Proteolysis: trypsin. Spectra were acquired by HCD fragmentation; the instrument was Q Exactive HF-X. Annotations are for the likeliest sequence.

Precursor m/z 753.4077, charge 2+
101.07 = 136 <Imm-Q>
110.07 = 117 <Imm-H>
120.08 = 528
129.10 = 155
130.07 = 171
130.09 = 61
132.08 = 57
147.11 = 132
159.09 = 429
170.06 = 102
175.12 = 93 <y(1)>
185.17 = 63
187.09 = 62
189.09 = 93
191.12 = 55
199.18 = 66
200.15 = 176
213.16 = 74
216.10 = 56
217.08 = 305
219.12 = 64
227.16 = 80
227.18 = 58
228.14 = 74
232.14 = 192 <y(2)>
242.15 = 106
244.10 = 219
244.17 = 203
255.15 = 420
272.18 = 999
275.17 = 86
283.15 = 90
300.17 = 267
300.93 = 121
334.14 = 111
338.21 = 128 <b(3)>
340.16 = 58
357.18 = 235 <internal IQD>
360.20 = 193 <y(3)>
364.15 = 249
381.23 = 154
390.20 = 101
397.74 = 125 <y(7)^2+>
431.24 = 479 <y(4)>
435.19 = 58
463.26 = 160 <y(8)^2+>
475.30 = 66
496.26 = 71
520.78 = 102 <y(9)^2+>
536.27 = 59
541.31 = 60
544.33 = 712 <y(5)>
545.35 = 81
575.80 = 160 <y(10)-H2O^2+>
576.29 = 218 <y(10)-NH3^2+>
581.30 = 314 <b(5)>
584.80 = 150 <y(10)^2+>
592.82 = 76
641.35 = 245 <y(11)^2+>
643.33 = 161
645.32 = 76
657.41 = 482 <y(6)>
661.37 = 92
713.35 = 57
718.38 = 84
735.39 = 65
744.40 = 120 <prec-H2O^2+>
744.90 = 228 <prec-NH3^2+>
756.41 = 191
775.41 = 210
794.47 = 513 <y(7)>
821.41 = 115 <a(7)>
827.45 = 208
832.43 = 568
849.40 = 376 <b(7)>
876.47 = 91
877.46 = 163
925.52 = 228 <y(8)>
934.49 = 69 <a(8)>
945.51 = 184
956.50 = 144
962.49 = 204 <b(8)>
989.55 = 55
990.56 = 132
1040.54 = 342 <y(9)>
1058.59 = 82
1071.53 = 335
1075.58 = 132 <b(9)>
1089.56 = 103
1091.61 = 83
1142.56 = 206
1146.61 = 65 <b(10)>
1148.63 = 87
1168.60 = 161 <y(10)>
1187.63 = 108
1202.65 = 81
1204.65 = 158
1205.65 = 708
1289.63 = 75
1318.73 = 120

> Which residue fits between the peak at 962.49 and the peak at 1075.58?
gap=113.09; residue=leucine or isoleucine (L/I); residue mass=113.08

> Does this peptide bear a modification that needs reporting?
Yes, the peptide carries cyclisation to pyroglutamate on the N-terminus.

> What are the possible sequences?
(pyro)-QIIQDMHILAQGR (prob. 0.99)
Apparently also in the isolation window: QMAAFKPDTVILLGGGSALDAGK [z=3] - y(1) 147.11, y(3) 275.17, y(4) 390.20, y(8) 718.38, y(9) 775.41, y(10) 832.43, y(11) 945.51, y(12) 1058.59, b(10) 1089.56